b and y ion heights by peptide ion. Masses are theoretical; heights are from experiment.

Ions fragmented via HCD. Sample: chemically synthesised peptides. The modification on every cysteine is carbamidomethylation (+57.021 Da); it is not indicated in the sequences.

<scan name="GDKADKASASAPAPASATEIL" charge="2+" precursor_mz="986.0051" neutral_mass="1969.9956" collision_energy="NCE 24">
<productMz>245.186 372.188 374.229 475.276 487.215 585.791 615.310 633.345 634.318 669.836 686.347 713.352 748.871 773.379 799.394 801.435 844.416 863.916 872.472 899.981 920.458 931.448 969.525 1002.485 1040.562 1099.538 1127.594 1170.575 1198.631 1285.663 1338.665 1356.701 1425.697 1484.796 1496.734 1597.782 1599.822 1726.824</productMz>
<RelativeIntensity>70 40 20 30 70 20 60 30 10 30 80 40 130 70 210 350 150 880 30 70 1000 150 400 550 80 30 50 440 30 20 100 20 50 20 70 20 10 20</RelativeIntensity>
<annotation>"y2" "b4" "y3" "y4" "b5" "b13^2" "b6" "y6" "b14^2" "b15^2" "b7" "b16^2" "b17^2" "b8" "b18^2" "y8" "b9" "b19^2" "y9" "y19^2" "b20^2" "b10" "y10" "b11" "y11" "b12" "y12" "b13" "y13" "y14" "b15" "y15" "b16" "y16" "b17" "b18" "y17" "b19"</annotation>
</scan>

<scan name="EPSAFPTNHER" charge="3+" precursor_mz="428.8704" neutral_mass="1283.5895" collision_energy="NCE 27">
<productMz>175.119 304.162 328.659 377.186 441.220 450.720 486.238 529.754 555.263 656.311 753.364 900.432</productMz>
<RelativeIntensity>30 20 50 1000 50 430 40 80 110 180 350 30</RelativeIntensity>
<annotation>"y1" "y2" "y5^2" "y6^2" "y3" "y7^2" "y8^2" "y9^2" "y4" "y5" "y6" "y7"</annotation>
</scan>

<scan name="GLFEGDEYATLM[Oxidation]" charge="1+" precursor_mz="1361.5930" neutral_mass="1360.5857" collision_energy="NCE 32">
<productMz>166.053 279.137 318.181 380.185 447.224 451.222 614.285 619.272 748.315 911.378 982.415</productMz>
<RelativeIntensity>1000 950 380 340 360 210 310 400 530 340 340</RelativeIntensity>
<annotation>"y1" "y2" "b3" "y3" "b4" "y4" "y5" "b6" "b7" "b8" "b9"</annotation>
</scan>